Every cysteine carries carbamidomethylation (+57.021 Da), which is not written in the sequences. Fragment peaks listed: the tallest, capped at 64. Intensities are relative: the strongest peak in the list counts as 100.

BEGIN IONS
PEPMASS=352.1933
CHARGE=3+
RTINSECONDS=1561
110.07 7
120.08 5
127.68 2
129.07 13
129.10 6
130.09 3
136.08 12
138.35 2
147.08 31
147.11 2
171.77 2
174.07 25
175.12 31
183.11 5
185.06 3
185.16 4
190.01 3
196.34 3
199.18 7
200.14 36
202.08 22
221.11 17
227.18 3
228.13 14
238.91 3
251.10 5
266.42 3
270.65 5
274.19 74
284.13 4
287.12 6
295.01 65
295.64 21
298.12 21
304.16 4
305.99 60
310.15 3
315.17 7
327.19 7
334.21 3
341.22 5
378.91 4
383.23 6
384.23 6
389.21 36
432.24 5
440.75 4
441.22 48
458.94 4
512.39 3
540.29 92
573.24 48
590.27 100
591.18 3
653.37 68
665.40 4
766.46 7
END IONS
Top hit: SSNLIVHQ(+0.98)R, probability 0.65; or SSNLLVHQ(+0.98)R, probability 0.30
Measured neutral mass: 1053.558 Da
Matched peaks (first sequence):
y1 +R: 175.12
y2 +Q(+0.98): 304.16
y3 +H: 441.22
y3 2+: 221.11
y4 +V: 540.29
y4 2+: 270.65
y5 +I: 653.37
y5 2+: 327.19
y6 +L: 766.46
y7 2+ +N: 440.75
y7-NH3 2+: 432.24
a2: 147.08
int SNL: 315.17
int NLI: 341.22
immonium H: 110.07

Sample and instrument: The sample is from Homo sapiens. Digestion: trypsin. MS/MS fragmentation: HCD.